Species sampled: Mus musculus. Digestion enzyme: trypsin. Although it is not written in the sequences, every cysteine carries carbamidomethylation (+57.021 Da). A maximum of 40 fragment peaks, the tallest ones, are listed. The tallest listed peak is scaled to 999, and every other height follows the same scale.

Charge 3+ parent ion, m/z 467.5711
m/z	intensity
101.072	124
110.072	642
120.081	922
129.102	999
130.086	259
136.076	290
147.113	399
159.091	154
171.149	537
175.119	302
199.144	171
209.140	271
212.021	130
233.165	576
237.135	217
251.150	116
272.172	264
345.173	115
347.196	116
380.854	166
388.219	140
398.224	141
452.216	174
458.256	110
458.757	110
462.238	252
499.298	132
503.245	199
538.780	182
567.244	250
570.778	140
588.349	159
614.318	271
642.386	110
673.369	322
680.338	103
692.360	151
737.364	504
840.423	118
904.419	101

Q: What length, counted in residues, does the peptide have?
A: Residues: 12.

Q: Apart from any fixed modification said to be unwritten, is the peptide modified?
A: Yes (deamidation on N8 and oxidation on M11).

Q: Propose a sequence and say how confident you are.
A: FIHVSHLN(deam)ASM(ox)K
Certainty: 99%
Also possible: none

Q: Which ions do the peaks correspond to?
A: 147.113 -> y1+ | 452.216 -> y4+ | 567.244 -> y5+ | 904.419 -> y8+ | 570.778 -> y10++ | 380.854 -> y10+++ | 129.102 -> y1-H2O+ | 130.086 -> y1-NH3+ | 388.219 -> y4-CH4SO+ | 503.245 -> y5-CH4SO+ | 840.423 -> y8-CH4SO+ | 538.780 -> y10-CH4SO++ | 233.165 -> a2+ | 110.072 -> Imm-H | 120.081 -> Imm-F